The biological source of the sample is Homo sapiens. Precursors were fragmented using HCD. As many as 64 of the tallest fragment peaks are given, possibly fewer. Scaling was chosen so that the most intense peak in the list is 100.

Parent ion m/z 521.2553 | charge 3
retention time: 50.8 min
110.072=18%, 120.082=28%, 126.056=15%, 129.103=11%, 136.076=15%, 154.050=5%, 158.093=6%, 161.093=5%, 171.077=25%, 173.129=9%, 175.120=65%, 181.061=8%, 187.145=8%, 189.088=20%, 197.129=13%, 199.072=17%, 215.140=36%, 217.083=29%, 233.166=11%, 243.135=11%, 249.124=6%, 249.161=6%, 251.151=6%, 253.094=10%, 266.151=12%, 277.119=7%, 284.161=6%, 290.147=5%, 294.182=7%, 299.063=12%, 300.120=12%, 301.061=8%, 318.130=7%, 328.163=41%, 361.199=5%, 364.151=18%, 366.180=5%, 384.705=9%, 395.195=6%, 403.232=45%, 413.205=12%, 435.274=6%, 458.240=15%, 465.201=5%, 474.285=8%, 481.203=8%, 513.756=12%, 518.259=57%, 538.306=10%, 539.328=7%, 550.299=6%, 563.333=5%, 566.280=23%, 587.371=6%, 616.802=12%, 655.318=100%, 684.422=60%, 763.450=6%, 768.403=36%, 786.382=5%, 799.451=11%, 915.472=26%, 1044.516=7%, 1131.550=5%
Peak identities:
ion	m/z
y1	175.120
y2	290.147
y3	403.232
y4	518.259
y5	655.318
y5 2+	328.163
y6	768.403
y6 2+	384.705
y7	915.472
y7 2+	458.240
y9	1131.550
y9 2+	566.280
y10 2+	616.802
b2	217.083
y1-NH3	158.093
b2-H2O	199.072
b4-H2O	413.205
a2	189.088
internal LT-CO	187.145
internal LT-H2O	197.129
internal LT	215.140
internal EF-CO	249.124
internal IH	251.151
internal HD	253.094
internal EF	277.119
internal TSE-H2O	300.120
internal TSE	318.130
internal SEF	364.151
internal IHD	366.180
internal TSEF	465.201
internal HDID	481.203
immonium H	110.072
immonium F	120.082
Putative peptide: ESLTSEFIHDIDR (very high)
Mass error: +1.3 ppm
Intensity explained: 69%
Bonds covered: 10 of 12
Species: Homo sapiens
Neutral mass: 1560.744 Da
Stretches of unproven order: E1-S2, S5-E6